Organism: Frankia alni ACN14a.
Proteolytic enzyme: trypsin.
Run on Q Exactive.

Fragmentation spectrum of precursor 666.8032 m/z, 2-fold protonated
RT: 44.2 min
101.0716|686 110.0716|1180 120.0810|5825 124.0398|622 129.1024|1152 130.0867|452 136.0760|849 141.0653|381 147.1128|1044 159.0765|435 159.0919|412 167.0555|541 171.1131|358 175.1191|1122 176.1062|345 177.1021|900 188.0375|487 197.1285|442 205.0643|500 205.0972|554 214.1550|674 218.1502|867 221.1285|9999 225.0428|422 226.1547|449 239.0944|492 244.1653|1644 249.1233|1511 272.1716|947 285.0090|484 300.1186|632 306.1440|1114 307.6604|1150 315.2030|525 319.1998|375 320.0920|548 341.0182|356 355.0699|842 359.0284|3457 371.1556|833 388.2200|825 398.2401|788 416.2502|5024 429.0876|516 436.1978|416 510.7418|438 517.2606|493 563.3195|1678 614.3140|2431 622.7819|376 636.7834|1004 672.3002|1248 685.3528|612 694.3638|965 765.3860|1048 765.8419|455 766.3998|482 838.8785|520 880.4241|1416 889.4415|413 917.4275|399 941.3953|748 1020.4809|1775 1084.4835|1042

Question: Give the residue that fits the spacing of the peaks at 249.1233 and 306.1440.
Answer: Measured gap 57.0207 versus residue mass 57.0215: a match to glycine (G).

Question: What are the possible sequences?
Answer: TFGM[+15.9949]DAMFPTAK (prob. 99%)

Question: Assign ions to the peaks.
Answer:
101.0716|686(?) 110.0716|1180(?) 120.0810|5825(immonium F) 124.0398|622(?) 129.1024|1152(y1-H2O) 130.0867|452(y1-NH3) 136.0760|849(?) 141.0653|381(?) 147.1128|1044(y1) 159.0765|435(?) 159.0919|412(?) 167.0555|541(?) 171.1131|358(?) 175.1191|1122(?) 176.1062|345(?) 177.1021|900(internal FG-CO) 188.0375|487(?) 197.1285|442(?) 205.0643|500(internal GM[+15.9949]) 205.0972|554(internal FG) 214.1550|674(?) 218.1502|867(y2) 221.1285|9999(a2) 225.0428|422(?) 226.1547|449(?) 239.0944|492(?) 244.1653|1644(?) 249.1233|1511(b2) 272.1716|947(?) 285.0090|484(?) 300.1186|632(?) 306.1440|1114(b3) 307.6604|1150(?) 315.2030|525(?) 319.1998|375(y3) 320.0920|548(internal GM[+15.9949]D) 341.0182|356(?) 355.0699|842(?) 359.0284|3457(?) 371.1556|833(?) 388.2200|825(?) 398.2401|788(y4-H2O) 416.2502|5024(y4) 429.0876|516(?) 436.1978|416(?) 510.7418|438(?) 517.2606|493(?) 563.3195|1678(y5) 614.3140|2431(?) 622.7819|376(?) 636.7834|1004(?) 672.3002|1248(?) 685.3528|612(?) 694.3638|965(y6) 765.3860|1048(?) 765.8419|455(?) 766.3998|482(?) 838.8785|520(?) 880.4241|1416(y8) 889.4415|413(?) 917.4275|399(?) 941.3953|748(?) 1020.4809|1775(y10-CH4SO) 1084.4835|1042(y10)

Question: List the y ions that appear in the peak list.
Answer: y1, y2, y3, y4, y5, y6, y8 and y10.